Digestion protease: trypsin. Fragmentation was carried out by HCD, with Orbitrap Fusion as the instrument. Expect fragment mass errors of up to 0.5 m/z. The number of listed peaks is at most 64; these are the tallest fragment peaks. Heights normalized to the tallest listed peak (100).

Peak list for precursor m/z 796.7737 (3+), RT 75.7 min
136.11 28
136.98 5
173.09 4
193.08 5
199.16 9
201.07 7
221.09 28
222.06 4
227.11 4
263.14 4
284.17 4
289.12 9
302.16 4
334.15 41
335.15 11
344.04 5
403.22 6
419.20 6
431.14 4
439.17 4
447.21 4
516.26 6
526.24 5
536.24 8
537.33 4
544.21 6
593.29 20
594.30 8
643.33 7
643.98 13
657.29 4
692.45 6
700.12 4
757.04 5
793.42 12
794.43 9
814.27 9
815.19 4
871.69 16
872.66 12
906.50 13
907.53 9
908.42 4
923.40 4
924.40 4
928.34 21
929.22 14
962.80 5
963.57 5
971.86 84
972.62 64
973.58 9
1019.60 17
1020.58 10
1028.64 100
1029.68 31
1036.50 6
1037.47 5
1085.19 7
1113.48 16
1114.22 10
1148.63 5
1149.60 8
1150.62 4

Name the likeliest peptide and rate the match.
YGILSIDDLIHEIITVGPHFK[+8.0142] (0.99)

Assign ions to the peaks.
mz,ion
302.16,y2
536.24,y4
593.29,y5
692.45,y6
793.42,y7
906.50,y8
1019.60,y9
1148.63,y10
643.33,y11^2
700.12,y12^2
814.27,y14^2
871.69,y15^2
928.34,y16^2
971.86,y17^2
1113.48,y20^2
221.09,b2
334.15,b3
447.21,b4
284.17,y2-H2O
516.26,b5-H2O
193.08,a2
419.20,a4
136.11,immonium Y
594.30,y5+i
907.53,y8+i
1020.58,y9+i

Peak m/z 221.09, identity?
The peak at m/z 221.09 is the ion b2, which here means the first 2 residues (YG), charge 1+.

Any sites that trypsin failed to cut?
None were missed.

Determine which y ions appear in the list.
y2, y4, y5, y6, y7, y8, y9, y10, y11, y12, y14, y15, y16, y17 and y20.